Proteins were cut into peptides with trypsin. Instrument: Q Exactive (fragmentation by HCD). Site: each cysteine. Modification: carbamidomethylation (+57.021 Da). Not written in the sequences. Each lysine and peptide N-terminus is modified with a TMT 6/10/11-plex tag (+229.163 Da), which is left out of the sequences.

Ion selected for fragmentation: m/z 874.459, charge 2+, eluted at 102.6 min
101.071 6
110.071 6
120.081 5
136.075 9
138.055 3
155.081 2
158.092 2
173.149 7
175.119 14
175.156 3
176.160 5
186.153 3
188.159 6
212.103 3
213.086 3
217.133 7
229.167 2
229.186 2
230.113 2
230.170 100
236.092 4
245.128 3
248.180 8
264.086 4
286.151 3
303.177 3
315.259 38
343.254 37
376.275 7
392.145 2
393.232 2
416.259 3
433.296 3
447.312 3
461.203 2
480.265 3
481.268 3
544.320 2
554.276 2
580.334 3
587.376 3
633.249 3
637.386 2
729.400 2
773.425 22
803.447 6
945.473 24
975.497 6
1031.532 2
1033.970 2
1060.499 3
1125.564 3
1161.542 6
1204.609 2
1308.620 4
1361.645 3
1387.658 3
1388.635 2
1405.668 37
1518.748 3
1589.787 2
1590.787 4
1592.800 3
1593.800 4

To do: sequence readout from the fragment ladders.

Converting the precursor at m/z 874.459 (2+) to neutral mass gives 1746.903 Da.

y series | from C-terminus | start H2O + H+ (19.018):
y1 175.119: +156.101 = R
y2 303.177: +128.058 = Q
y3 416.259: +113.082 = L/I
y4 544.320: +128.061 = Q
y6 773.425: +229.105 = possibly Q + T
y8 945.473: +172.048 = possibly D + G
y9 1060.499: +115.026 = D
y10 1161.542: +101.043 = T
y11 1308.620: +147.078 = F
y12 1405.668: +97.048 = P
Whole peptide (MH+) minus the last y ion: 342.24 = L/I with the terminal +229.16

We read the b series from the N-terminus, starting from a proton (1.007):
b1 343.254: +342.247 = L/I with the terminal +229.16
b3 587.376: +244.122 = possibly F + P, or L/I + M
b5 803.447: +216.071 = possibly D + T, or E + S
b7 975.497: +172.050 = possibly D + G
b9 1204.609: +229.112 = possibly Q + T

Reading, N- to C-terminus: LPFTD{172.050}{229.112}QLQR (unresolved stretches are given as masses). L stands for leucine or isoleucine, which have the same mass.

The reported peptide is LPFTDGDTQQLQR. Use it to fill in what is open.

Gap 172.050 -> GD (172.048)
Gap 229.112 -> TQ (229.106)
The whole peptide comes to 1746.910 Da, against 1746.903 measured.

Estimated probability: 0.99
Peak assignments:
m/z 101.071: immonium Q
m/z 120.081: immonium F
m/z 158.092: y1-NH3
m/z 175.119: y1
m/z 212.103: internal TQ-H2O
m/z 217.133: internal PF-CO
m/z 230.113: internal TQ
m/z 230.170: whole tag
m/z 245.128: internal PF
m/z 286.151: y2-NH3
m/z 303.177: y2
m/z 315.259: a1
m/z 343.254: b1
m/z 416.259: y3
m/z 461.203: internal PFTD
m/z 544.320: y4
m/z 587.376: b3
m/z 633.249: internal PFTDGD
m/z 773.425: y6
m/z 803.447: b5
m/z 945.473: y8
m/z 975.497: b7
m/z 1060.499: y9
m/z 1161.542: y10
m/z 1204.609: b9
m/z 1308.620: y11
m/z 1387.658: y12-H2O
m/z 1388.635: y12-NH3
m/z 1405.668: y12